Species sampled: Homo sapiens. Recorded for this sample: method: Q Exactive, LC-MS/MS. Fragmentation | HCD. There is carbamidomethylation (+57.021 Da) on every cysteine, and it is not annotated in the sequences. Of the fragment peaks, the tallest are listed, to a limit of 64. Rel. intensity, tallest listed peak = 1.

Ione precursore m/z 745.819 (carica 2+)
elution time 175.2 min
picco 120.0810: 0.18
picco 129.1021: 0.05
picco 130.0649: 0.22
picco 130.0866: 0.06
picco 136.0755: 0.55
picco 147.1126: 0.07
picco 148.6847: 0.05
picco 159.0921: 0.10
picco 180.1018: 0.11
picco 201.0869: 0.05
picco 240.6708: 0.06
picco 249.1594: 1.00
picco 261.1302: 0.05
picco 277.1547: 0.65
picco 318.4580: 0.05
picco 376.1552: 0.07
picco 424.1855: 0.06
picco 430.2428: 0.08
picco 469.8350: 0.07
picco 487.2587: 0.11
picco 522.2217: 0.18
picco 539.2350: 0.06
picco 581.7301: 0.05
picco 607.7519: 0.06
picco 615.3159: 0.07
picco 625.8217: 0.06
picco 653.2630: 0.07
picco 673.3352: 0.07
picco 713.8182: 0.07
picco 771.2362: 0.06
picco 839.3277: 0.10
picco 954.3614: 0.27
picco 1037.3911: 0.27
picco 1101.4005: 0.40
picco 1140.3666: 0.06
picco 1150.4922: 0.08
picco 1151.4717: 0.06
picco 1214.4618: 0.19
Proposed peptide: LYIM[+15.9949]DWMDEMK 99%
Modified residues: oxidation on M4
Protein match: Spectrin beta chain, non-erythrocytic 1 (SPTBN1, Q01082)
Organism: Homo sapiens
Measured neutral mass: 1489.623 Da
Residues the ladder does not order: L1-Y2, D5-W6, D8-M10
Fragment matches:
129.10: y1-H2O
130.09: y1-NH3
136.08: immonium Y
147.11: y1
159.09: immonium W
249.16: a2
261.13: y2-NH3
277.15: b2
376.16: int. IM[+15.9949]D
522.22: y4
607.75: y9^2+
653.26: y5
713.82: prec-CH4SO^2+
954.36: y7
1101.40: y8
1150.49: y9-CH4SO